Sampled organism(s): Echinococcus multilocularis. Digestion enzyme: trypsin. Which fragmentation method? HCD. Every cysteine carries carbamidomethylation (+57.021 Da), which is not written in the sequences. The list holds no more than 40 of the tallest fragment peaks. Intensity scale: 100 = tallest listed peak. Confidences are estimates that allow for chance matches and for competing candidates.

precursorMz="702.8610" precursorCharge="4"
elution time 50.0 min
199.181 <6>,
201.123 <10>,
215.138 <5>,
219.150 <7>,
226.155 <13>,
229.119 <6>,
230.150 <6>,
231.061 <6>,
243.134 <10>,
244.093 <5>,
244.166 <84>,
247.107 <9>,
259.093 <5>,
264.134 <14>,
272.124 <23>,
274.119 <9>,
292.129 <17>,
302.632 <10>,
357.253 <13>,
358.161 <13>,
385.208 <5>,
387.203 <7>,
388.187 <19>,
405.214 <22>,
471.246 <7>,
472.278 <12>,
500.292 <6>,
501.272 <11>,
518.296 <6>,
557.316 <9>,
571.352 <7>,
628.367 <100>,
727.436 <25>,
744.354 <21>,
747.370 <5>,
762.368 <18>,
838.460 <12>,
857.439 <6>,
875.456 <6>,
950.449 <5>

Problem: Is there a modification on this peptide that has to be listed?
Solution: Negative.

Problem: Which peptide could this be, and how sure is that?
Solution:
1. QYLLEDIEETTKFLDDQVGVDLPK [99%]

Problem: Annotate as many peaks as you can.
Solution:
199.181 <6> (none),
201.123 <10> (int. DI-CO),
215.138 <5> (int. LE-CO),
219.150 <7> (none),
226.155 <13> (y_2-H2O),
229.119 <6> (int. DI),
230.150 <6> (int. TK),
231.061 <6> (int. DD),
243.134 <10> (int. LE),
244.093 <5> (int. DQ),
244.166 <84> (y_2),
247.107 <9> (none),
259.093 <5> (int. EE),
264.134 <14> (a_2),
272.124 <23> (int. GVD),
274.119 <9> (b_2-H2O),
292.129 <17> (b_2),
302.632 <10> (none),
357.253 <13> (y_3),
358.161 <13> (int. LED),
385.208 <5> (int. GVDL),
387.203 <7> (b_3-H2O),
388.187 <19> (b_3-NH3),
405.214 <22> (b_3),
471.246 <7> (int. LLED),
472.278 <12> (y_4),
500.292 <6> (b_4-H2O),
501.272 <11> (b_4-NH3),
518.296 <6> (b_4),
557.316 <9> (none),
571.352 <7> (y_5),
628.367 <100> (y_6),
727.436 <25> (y_7),
744.354 <21> (b_6-H2O),
747.370 <5> (none),
762.368 <18> (b_6),
838.460 <12> (y_15++),
857.439 <6> (b_7-H2O),
875.456 <6> (b_7),
950.449 <5> (none)

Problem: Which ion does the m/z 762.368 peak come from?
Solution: The identity of the m/z 762.368 peak is b_6: the first 6 residues (QYLLED), charge 1+.

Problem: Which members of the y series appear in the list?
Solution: y2, y3, y4, y5, y6, y7 and y15.

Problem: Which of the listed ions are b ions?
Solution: b2, b3, b4, b6 and b7.

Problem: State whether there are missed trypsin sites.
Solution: 1, after K12.